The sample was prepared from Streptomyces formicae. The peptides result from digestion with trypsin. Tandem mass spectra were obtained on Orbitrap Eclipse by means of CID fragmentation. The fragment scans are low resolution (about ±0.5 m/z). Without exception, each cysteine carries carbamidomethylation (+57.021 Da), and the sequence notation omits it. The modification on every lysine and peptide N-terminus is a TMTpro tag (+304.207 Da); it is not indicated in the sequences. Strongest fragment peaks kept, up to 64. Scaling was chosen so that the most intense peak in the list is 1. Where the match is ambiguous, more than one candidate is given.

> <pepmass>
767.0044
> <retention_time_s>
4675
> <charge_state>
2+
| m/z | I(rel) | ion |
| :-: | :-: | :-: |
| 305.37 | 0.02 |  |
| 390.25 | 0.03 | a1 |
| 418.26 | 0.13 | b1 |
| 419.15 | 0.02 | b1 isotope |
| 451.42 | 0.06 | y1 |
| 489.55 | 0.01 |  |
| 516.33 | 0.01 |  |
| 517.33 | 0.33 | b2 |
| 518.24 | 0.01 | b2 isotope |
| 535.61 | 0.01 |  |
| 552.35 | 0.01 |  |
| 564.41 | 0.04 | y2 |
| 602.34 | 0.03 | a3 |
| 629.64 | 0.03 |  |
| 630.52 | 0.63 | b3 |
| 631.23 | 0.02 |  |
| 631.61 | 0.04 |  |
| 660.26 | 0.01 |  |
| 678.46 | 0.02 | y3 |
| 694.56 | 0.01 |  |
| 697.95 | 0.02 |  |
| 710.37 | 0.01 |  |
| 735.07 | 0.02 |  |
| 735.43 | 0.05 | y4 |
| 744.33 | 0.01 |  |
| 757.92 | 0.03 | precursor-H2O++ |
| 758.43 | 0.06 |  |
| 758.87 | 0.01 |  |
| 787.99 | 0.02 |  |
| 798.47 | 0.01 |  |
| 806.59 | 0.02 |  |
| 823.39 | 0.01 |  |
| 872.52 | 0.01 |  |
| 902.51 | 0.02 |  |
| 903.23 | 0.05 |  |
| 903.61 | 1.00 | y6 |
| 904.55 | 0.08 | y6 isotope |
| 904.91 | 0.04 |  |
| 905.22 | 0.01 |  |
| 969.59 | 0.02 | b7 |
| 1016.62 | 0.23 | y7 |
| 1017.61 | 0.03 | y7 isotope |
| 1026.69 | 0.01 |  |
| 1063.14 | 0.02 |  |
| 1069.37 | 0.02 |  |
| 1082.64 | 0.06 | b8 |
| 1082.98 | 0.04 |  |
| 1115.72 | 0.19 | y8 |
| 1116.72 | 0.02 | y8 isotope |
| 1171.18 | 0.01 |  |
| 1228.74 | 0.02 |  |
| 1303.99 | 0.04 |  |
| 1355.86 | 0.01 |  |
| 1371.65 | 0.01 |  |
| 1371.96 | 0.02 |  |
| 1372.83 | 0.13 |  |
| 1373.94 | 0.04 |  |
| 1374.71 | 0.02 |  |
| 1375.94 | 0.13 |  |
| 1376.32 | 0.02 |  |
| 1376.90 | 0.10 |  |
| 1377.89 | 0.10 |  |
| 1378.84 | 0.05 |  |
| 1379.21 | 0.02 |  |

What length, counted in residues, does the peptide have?
Peptide length = 9 residues.

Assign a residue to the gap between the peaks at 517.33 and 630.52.
The difference is 113.19, which corresponds to leucine or isoleucine (L/I), residue mass 113.08.

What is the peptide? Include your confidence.
LVIPAGNLK - secure, 99%

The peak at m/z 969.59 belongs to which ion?
The peak at m/z 969.59 is b7: the first 7 residues (LVIPAGN), charge 1+.

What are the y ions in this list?
y1, y2, y3, y4, y6, y7 and y8.

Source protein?
Xaa-Pro aminopeptidase (KY5_3975, A0A291QC02), residues 75 to 83.

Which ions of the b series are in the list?
b1, b2, b3, b7 and b8.